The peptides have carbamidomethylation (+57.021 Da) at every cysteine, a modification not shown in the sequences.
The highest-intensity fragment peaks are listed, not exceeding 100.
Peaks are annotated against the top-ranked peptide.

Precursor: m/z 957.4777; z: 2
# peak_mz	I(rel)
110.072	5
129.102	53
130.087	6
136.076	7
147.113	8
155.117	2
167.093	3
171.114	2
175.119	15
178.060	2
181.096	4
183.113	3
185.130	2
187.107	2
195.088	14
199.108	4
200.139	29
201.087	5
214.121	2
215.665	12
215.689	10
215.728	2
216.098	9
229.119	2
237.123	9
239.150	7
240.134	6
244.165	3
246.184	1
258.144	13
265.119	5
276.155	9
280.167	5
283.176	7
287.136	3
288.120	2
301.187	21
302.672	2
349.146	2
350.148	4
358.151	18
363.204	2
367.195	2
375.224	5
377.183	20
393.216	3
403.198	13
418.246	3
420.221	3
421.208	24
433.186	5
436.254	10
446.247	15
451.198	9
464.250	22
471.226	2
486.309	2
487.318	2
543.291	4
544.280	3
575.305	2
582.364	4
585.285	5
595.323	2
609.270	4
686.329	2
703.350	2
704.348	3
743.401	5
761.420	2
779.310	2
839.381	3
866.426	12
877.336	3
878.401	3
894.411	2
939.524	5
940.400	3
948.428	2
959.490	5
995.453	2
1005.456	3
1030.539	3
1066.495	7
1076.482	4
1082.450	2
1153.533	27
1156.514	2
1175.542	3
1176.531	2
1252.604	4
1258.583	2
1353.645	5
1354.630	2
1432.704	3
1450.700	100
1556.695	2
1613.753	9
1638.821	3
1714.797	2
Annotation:
y1 +K: 147.113
y2 +E: 276.155
y3 +V: 375.224
y5 +EA: 575.305
y6 +Q: 703.350
y7 +Y: 866.426
y8 +E: 995.453
y9 +A: 1066.495
y10 +S: 1153.533
y11 +V: 1252.604
y12 +T: 1353.645
y13 +P: 1450.700
y14 +Y: 1613.753
y15 +T: 1714.797
b2 +AK: 200.139
b3 +T: 301.187
b4 +Y: 464.250
b7 +PTV: 761.420
b15: 1638.821
y1-H2O: 129.102
y1-NH3: 130.087
y2-H2O: 258.144
y6-NH3: 686.329
y13-H2O: 1432.704
b2-NH3: 183.113
b3-H2O: 283.176
b4-H2O: 446.247
b5-H2O: 543.291
b5-NH3: 544.280
b7-H2O: 743.401
a4: 436.254
internal-AV: 171.114
internal-PT-H2O: 181.096
internal-VS: 187.107
internal-PT: 199.108
internal-AE: 201.087
internal-VE: 229.119
internal-TY-CO: 237.123
internal-TY: 265.119
internal-SAE: 288.120
internal-KTY: 393.216
internal-PTVSAE: 585.285
imm(Y): 136.076
ID: AKTYPTVSAEYQEAVEK
P(correct): 0.99
Molecular formula: C85H132N20O30
Matched intensity: 62%
Backbone bonds with an ion: 14 of 16
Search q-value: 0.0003
Protein: L-ascorbate peroxidase (LOC100838031, I1H6P1)
Species: Brachypodium distachyon
Stretches of unproven order: A1-K2, E13-A14

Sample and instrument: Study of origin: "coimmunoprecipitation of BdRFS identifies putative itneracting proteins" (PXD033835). Organism of origin: Brachypodium distachyon. Digestion protease: trypsin. Source instrument: Q Exactive HF. These are deconvoluted peaks, so an ion of higher charge, the precursor included, can appear at its 1+ m/z.